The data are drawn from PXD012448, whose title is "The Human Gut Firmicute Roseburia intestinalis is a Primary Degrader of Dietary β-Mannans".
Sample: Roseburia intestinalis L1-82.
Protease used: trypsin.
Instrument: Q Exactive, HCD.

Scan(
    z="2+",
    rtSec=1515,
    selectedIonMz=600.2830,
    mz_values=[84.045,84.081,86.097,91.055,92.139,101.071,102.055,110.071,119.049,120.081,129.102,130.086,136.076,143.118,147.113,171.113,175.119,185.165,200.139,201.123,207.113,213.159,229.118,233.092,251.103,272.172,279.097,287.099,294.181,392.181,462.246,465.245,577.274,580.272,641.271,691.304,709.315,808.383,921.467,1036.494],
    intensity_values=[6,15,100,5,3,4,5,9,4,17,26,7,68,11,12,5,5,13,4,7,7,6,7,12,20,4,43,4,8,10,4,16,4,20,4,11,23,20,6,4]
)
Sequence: YDIVEDGNFK
Probability: 99%
Alternatives: n/a
Modified residues: none; Error: +0.7 ppm; Bond coverage: 8 of 9; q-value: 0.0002; Source protein: Small ribosomal subunit protein uS8 (rpsH, C7GCZ1); Measured neutral mass: 1198.551 Da; Residues whose order the peaks leave open: G7-N8
Matched peaks:
147.113,y1+
294.181,y2+
465.245,y4+
580.272,y5+
709.315,y6+
808.383,y7+
921.467,y8+
1036.494,y9+
279.097,b2+
392.181,b3+
129.102,y1-H2O+
130.086,y1-NH3+
691.304,y6-H2O+
251.103,a2+
185.165,internal IV-CO
201.123,internal DI-CO
213.159,internal IV
229.118,internal DI
287.099,internal DGN
84.045,imm E-H2O
84.081,imm K-NH3
86.097,imm L/I
102.055,imm E
120.081,imm F
136.076,imm Y